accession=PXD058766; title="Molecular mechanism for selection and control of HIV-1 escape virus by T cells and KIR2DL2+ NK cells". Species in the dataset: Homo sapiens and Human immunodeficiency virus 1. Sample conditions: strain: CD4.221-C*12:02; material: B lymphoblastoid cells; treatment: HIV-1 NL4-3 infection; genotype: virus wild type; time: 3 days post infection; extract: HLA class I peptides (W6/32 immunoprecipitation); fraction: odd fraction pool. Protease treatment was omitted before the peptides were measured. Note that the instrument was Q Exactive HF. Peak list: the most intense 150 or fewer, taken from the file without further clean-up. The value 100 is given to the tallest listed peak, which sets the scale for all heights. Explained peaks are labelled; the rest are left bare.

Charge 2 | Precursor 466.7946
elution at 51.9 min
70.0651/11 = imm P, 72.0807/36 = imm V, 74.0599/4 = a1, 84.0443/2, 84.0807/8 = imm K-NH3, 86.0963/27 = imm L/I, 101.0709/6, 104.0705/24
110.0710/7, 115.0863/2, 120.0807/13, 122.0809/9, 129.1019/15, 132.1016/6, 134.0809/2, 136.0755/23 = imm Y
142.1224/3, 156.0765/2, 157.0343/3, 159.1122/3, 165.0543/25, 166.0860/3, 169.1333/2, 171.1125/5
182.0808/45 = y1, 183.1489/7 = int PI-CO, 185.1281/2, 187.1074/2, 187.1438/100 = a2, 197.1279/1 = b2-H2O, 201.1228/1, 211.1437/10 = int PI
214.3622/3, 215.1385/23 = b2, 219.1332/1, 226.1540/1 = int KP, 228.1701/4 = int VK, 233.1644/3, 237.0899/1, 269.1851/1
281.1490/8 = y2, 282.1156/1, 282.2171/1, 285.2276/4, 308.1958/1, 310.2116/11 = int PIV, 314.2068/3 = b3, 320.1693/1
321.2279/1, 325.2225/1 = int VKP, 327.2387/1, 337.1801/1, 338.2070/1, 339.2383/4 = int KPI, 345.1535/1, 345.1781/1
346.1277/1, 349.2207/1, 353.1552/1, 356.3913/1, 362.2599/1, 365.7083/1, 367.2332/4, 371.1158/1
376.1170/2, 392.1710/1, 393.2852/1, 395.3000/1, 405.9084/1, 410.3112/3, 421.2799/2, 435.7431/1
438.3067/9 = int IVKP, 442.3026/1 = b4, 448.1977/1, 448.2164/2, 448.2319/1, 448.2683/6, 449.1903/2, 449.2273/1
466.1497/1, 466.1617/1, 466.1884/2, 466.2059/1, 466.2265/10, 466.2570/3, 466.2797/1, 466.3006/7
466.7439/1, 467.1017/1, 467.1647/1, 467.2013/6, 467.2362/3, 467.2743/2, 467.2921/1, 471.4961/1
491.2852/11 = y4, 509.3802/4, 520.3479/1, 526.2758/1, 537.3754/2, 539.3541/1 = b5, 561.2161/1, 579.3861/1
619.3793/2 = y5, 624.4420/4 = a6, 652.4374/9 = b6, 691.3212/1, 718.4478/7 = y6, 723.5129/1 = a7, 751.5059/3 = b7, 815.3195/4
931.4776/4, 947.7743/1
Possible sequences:
1) TIVKPIVY (confidence 0.99)
Theoretical neutral mass: 931.5743 Da
Precursor mass error: +0.4 ppm
Cleavages seen: 6 of 7
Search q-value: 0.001
Taxon: Homo sapiens
Measured neutral mass: 931.575 Da
Stretches of unproven order: T1-I2